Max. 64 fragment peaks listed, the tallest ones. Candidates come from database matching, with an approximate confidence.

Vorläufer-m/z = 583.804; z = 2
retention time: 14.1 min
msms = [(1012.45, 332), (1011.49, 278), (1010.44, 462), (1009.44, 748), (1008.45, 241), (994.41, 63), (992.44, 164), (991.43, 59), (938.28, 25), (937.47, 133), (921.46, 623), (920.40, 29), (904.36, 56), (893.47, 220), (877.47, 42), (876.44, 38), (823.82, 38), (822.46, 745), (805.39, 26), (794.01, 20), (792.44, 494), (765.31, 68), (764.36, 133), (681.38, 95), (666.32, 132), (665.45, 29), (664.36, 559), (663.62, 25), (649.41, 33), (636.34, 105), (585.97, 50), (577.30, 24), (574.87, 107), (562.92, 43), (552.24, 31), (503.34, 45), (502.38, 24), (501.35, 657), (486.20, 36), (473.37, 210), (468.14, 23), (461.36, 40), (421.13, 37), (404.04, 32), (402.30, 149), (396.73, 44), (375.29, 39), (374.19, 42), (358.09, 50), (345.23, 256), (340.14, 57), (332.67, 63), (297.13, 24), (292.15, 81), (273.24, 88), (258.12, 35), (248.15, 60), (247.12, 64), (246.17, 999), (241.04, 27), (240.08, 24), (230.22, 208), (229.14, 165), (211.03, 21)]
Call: [TMT6plex]-DGVYQEAR
Chance of being right: 0.99
Modifications: a TMT 6/10/11-plex tag on the N-terminus
Chemical formula: C47[13C]4H80N13[15N]O17
Cleavages seen: 7 of 7
From protein: Butyrophilin-like protein 2 (Btnl2, O70355)
Position in protein: 346-353
Species: Mus musculus
Residues the ladder does not order: none
What each peak is:
m/z 229.14: y2-NH3
m/z 246.17: y2
m/z 345.23: b1
m/z 402.30: b2
m/z 473.37: a3
m/z 486.20: y4-NH3
m/z 501.35: b3
m/z 502.38: b3 isotope
m/z 503.34: y4
m/z 574.87: prec-H2O 2+
m/z 636.34: a4
m/z 649.41: y5-NH3
m/z 664.36: b4
m/z 665.45: b4 isotope
m/z 666.32: y5
m/z 792.44: b5
m/z 805.39: y7-NH3
m/z 822.46: y7
m/z 893.47: a6
m/z 904.36: b6-NH3
m/z 921.46: b6
m/z 992.44: b7

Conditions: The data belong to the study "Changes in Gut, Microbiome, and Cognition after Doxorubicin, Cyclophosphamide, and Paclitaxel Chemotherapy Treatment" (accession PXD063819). Sample species: Mus musculus. Mice were treated with chemotherapy (doxorubicin, cyclophosphamide and paclitaxel) to relate intestinal inflammation, gut microbiome changes and cognitive changes. Proteins were quantified in one TMT multiplex combining treated and control samples, split into basic-pH super-fractions. The digesting enzyme was trypsin. Mass spectrometer: Orbitrap Eclipse. Low-resolution MS/MS; allow 0.5 m/z on fragment masses.